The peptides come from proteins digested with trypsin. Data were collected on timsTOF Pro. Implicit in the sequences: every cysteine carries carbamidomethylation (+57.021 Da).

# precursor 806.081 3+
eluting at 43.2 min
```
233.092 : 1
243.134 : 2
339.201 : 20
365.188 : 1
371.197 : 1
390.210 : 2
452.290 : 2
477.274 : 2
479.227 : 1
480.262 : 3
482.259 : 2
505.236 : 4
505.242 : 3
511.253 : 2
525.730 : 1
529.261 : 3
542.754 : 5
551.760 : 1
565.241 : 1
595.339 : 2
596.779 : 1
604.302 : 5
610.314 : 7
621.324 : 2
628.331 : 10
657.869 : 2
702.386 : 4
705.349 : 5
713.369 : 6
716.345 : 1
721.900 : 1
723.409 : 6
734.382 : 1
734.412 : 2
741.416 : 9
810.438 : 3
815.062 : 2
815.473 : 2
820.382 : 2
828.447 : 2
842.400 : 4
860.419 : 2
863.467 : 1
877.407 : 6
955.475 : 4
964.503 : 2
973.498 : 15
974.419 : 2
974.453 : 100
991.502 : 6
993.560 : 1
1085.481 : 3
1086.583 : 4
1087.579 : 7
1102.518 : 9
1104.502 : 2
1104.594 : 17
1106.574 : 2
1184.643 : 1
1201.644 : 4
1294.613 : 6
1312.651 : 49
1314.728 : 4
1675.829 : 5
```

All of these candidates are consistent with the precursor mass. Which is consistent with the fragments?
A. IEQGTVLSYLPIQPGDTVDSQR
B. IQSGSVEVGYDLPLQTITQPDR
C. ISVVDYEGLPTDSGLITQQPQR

A: IEQGTVLSYLPIQPGDTVDSQR. Matched b and y ion counts: 22 for A, 0 for B and 0 for C.

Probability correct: 99%
Fragment matches:
y3	390.210
y4	505.236
y5	604.302
y6	705.349
y7	820.382
y8	877.407
y9	974.453
y10	1102.518
y10 2+	551.760
y12	1312.651
y13 2+	713.369
y15	1675.829
b2	243.134
b3	371.197
b5	529.261
b6	628.331
b7	741.416
b8	828.447
b9	991.502
b10	1104.594
b11	1201.644
b12	1314.728
y10-NH3	1085.481
y10-H2O 2+	542.754
b5-H2O	511.253
b6-H2O	610.314
b7-H2O	723.409
b8-H2O	810.438
b9-H2O	973.498
b10-H2O	1086.583
int(PIQ)	339.201
int(LPIQ)	452.290
int(LSYL)	477.274